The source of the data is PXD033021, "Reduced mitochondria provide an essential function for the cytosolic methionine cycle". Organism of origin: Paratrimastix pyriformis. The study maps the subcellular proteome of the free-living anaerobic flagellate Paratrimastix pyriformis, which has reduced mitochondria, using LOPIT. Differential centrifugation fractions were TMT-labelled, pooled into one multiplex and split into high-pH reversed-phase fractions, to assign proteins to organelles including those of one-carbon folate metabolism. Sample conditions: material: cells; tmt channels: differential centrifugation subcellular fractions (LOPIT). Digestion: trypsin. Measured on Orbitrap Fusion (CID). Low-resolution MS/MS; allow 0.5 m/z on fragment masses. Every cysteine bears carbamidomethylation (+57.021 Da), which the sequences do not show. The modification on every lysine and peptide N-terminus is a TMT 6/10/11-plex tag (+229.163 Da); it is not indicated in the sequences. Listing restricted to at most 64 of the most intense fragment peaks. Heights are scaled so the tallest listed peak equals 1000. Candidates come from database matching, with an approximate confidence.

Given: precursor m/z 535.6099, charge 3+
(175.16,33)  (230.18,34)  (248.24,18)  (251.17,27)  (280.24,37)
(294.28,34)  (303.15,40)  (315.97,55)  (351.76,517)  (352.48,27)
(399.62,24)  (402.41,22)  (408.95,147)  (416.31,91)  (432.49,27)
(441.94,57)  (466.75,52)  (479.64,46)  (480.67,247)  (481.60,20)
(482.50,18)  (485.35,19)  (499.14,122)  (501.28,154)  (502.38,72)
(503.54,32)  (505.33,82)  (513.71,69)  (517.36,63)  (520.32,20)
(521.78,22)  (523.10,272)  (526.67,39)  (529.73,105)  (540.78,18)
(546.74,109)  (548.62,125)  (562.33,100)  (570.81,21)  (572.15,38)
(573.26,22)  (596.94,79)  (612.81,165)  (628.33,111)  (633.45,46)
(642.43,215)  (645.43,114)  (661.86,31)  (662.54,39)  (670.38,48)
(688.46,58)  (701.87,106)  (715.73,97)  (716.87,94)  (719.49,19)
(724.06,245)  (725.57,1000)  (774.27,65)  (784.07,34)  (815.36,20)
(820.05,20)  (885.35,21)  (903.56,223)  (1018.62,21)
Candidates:
1. KDEEYCFR: 0.99
Elemental formula: C65[13C]8H111N15[15N]2O21S | Calculated monoisotopic mass: 1603.8070 Da | Bonds covered: 7 of 7 | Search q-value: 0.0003 | Precursor neutral mass: 1603.808 Da
Peak assignments: 175.16 y1+ | 294.28 b1++ | 351.76 b2++ | 416.31 b3++ | 480.67 b4++ | 529.73 p-H2O+++ | 562.33 b5++ | 628.33 y4-NH3+ | 642.43 b6++ | 645.43 y4+ | 715.73 b7++ | 774.27 y5+ | 903.56 y6+